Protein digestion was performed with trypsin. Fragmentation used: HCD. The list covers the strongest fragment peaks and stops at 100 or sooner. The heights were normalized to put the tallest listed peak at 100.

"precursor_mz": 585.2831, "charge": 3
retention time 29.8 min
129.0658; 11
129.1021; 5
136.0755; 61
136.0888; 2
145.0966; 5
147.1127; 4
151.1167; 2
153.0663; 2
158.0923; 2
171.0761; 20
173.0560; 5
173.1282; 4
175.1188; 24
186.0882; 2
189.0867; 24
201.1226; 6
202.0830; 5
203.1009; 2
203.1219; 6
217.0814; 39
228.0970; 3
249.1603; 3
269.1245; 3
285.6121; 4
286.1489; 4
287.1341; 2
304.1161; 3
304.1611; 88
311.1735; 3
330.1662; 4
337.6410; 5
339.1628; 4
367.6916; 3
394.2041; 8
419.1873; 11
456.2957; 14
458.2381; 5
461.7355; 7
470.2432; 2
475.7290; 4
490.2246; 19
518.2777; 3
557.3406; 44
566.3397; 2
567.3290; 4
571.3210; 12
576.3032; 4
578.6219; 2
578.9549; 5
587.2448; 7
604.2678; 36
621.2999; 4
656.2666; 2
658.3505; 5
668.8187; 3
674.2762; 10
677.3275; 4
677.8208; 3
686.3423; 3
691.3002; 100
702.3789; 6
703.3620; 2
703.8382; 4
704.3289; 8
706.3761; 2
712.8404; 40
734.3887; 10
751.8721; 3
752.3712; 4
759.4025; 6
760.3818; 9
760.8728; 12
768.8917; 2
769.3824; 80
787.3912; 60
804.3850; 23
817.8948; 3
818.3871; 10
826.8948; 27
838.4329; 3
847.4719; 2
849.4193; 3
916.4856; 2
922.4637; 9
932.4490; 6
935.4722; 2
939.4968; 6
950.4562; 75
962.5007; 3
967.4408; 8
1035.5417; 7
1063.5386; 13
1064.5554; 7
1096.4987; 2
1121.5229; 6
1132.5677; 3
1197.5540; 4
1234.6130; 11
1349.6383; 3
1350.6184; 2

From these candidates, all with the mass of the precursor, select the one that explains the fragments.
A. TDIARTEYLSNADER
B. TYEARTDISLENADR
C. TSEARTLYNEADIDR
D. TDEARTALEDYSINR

A; TDIARTEYLSNADER. Totals of matched b and y ions: 21 for A, 8 for B, 6 for C and 5 for D.

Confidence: near certain
Fragment assignments:
136.0755 immonium Y
158.0923 y1-NH3
173.1282 internal-LS-CO
175.1188 y1
186.0882 internal-NA
189.0867 a2
201.1226 internal-LS
202.0830 internal-SN
217.0814 b2
286.1489 y2-H2O
287.1341 y2-NH3
304.1611 y2
330.1662 b3
337.6410 y6-NH3^2+
394.2041 b7^2+
419.1873 y3
458.2381 internal-ARTE
475.7290 b8^2+
490.2246 y4
587.2448 y5-NH3
604.2678 y5
658.3505 b6
674.2762 y6-NH3
677.3275 y11^2+
691.3002 y6
703.8382 y12-H2O^2+
704.3289 y12-NH3^2+
712.8404 y12^2+
759.4025 a7
760.3818 y13-H2O^2+
760.8728 y13-NH3^2+
769.3824 y13^2+
787.3912 b7
804.3850 y7
817.8948 y14-H2O^2+
818.3871 y14-NH3^2+
826.8948 y14^2+
922.4637 a8
932.4490 b8-H2O
950.4562 b8
967.4408 y8
1035.5417 a9
1063.5386 b9
1096.4987 y9
1132.5677 b10-H2O